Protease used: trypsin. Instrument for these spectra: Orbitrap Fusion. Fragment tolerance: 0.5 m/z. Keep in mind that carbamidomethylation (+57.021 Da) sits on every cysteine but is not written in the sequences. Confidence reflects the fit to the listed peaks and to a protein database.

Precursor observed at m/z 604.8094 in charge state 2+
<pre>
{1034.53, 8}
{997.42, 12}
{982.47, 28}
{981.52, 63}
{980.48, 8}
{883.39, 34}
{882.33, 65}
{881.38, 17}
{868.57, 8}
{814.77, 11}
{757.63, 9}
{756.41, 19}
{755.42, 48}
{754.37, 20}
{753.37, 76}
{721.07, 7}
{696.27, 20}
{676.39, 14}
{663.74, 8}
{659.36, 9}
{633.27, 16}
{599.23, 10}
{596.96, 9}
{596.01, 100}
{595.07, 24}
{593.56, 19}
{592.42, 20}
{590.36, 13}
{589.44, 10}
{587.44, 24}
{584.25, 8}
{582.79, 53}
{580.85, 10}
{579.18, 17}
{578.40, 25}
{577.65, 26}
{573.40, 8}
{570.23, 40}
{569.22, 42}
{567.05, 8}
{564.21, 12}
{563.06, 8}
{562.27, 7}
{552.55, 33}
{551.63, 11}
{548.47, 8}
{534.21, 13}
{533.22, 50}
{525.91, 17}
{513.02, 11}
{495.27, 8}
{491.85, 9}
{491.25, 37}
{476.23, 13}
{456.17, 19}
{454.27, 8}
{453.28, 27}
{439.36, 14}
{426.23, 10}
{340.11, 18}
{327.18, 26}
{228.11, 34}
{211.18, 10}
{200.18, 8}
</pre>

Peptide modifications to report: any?
No, none to report.

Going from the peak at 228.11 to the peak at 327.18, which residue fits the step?
The match is valine (V): gap 99.07, residue mass 99.07.

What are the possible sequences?
LNVEGYGGMLR (0.99)

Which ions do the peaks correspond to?
596.01 = precursor-H2O²⁺, 753.37 = y7, 882.33 = y8, 981.52 = y9, 533.22 = y5, 491.25 = y9²⁺, 228.11 = b2, 883.39 = y8+i, 982.47 = y9+i, 327.18 = b3, 754.37 = y7+i, 696.27 = y6, 456.17 = b4, 676.39 = b6, 476.23 = y4, 534.21 = y5+i, 659.36 = b6-NH3, 495.27 = b5-H2O, 548.47 = y10²⁺, 200.18 = a2, 1034.53 = b10

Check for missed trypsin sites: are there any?
None.